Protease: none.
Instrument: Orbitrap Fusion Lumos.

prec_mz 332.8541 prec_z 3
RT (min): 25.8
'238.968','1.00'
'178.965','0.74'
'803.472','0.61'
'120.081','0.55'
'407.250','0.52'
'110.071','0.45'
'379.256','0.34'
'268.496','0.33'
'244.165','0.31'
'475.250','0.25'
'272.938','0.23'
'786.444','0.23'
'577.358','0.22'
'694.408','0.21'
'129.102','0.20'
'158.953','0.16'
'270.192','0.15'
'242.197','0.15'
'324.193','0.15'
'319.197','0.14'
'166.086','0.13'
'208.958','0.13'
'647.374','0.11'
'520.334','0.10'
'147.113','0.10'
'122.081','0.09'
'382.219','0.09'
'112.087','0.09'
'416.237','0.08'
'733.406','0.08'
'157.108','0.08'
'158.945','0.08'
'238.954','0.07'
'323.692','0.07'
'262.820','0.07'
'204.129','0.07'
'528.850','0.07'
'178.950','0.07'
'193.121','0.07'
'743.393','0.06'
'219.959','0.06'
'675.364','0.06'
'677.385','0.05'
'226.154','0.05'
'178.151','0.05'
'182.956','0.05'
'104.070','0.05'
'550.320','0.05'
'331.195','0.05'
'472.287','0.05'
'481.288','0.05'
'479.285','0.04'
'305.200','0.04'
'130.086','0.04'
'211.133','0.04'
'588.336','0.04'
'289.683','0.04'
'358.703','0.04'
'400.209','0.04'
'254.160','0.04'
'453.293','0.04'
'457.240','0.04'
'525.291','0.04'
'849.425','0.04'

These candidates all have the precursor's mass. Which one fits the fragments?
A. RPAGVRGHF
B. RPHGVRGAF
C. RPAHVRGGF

Best fit: A
Compare the matched b and y ions: 8 for A, 4 for B and 4 for C.

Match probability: 0.99
Interpreted peaks:
- imm F, 120.081
- imm H, 110.071
- b7, 694.408
- b6 2+, 319.197
- y1, 166.086
- b4, 382.219
- imm R-NH3, 112.087
- b8 2+, 416.237
- y7, 743.393
- b7-NH3, 677.385
- b5, 481.288
- b2, 254.160
- a5, 453.293